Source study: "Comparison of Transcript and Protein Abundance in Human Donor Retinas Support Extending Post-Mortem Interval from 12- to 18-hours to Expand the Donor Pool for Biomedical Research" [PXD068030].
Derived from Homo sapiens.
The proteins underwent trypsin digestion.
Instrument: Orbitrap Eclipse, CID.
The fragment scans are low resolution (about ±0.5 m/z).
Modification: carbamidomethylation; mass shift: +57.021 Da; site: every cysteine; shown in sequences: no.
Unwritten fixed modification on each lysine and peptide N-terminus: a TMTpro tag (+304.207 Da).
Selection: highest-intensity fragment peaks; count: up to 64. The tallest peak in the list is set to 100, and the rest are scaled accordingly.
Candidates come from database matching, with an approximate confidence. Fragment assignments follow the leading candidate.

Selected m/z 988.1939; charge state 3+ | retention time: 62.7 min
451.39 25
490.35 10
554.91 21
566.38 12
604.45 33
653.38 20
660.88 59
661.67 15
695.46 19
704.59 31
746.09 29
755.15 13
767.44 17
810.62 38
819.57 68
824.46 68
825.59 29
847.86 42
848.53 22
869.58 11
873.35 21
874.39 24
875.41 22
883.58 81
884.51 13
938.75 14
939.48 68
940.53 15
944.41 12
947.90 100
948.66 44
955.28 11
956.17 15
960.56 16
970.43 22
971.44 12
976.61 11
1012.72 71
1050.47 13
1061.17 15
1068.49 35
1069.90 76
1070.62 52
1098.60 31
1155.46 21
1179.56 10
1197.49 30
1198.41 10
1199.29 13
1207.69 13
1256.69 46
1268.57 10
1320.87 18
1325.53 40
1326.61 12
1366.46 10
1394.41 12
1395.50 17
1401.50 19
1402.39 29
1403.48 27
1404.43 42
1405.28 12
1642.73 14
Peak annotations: y1 = 451.39, b3²⁺ = 490.35, b4²⁺ = 554.91, y2 = 566.38, b5²⁺ = 604.45, y3 = 653.38, b6²⁺ = 660.88, b7²⁺ = 704.59, b8²⁺ = 755.15, y4 = 767.44, b9-H2O²⁺ = 810.62, b9²⁺ = 819.57, y5 = 824.46, y5+i = 825.59, b10²⁺ = 847.86, y14-H2O²⁺ = 869.58, b11²⁺ = 883.58, y6 = 939.48, y6+i = 940.53, b12²⁺ = 947.90, b13²⁺ = 1012.72, y7-H2O = 1050.47, b14-H2O²⁺ = 1061.17, y7 = 1068.49, b14²⁺ = 1069.90, b15²⁺ = 1098.60, b16²⁺ = 1155.46, y8-H2O = 1179.56, y8 = 1197.49, y8+i = 1198.41, b17²⁺ = 1199.29, b5 = 1207.69, b18²⁺ = 1256.69, y9 = 1268.57, b6 = 1320.87, y10 = 1325.53, y10+i = 1326.61, y13 = 1642.73
First choice: KLEEVLSTEGAEEN[+0.9840]GNSDK
Conf.: secure, 98%
Chemical formula: C107[13C]21H211N25[15N]6O47
Calculated mass: 2961.5600 Da
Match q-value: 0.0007
From protein: Protein phosphatase 1G (PPM1G, O15355)
Organism: Homo sapiens
Order taken from the database: K1-E3